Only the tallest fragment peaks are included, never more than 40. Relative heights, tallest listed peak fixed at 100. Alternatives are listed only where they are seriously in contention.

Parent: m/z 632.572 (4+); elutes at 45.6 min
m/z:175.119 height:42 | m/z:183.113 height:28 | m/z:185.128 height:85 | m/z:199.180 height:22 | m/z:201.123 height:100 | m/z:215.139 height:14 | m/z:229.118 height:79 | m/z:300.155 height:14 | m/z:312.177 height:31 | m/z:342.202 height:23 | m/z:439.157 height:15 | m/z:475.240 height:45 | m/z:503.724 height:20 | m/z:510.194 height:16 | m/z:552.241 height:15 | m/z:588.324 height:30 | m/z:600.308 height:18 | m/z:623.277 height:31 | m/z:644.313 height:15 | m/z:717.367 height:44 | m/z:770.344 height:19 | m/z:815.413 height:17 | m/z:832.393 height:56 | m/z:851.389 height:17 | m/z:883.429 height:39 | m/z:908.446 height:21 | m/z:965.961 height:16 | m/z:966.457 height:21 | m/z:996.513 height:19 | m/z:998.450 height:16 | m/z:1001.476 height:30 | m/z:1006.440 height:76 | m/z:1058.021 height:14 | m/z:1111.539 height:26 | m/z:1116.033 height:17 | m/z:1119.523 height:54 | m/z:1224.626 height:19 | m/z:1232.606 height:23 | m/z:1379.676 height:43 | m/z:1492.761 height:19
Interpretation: AILDLADGEHLFILC(+71.04)DELYHR
Estimated probability: 0.90
Mods: propionamide on C15; Molecular formula: C114H175N29O34S; Monoisotopic mass: 2526.2577 Da; Backbone bonds with an ion: 17 of 20; Precursor neutral mass: 2526.259 Da; Stretches of unproven order: A1-I2, L3-D4, G8-E9
Peak identities: 175.119: y1 | 185.128: b2 | 201.123: int(LD-CO) | 229.118: int(LD) | 300.155: int(DLA) | 312.177: y2 | 342.202: int(ILD) | 439.157: int(DGEH) | 475.240: y3 | 503.724: y7++ | 588.324: y4 | 644.313: y15+++ | 717.367: y5 | 815.413: y12++ | 832.393: y6 | 908.446: y14++ | 965.961: y15++ | 966.457: y15++ isotope | 1001.476: y16++ | 1006.440: y7 | 1058.021: y17++ | 1119.523: y8 | 1232.606: y9 | 1379.676: y10 | 1492.761: y11

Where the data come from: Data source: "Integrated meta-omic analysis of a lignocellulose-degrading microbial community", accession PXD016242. Experimental condition: organism: SEM1b microbial consortium (Ruminiclostridium thermocellum, Coprothermobacter proteolyticus, Methanothermobacter thermautotrophicus and others); material: cells from culture; medium: spruce cellulose medium; time: 18 h. The peptides come from proteins digested with trypsin. Precursors were fragmented using HCD; instrument: Q Exactive.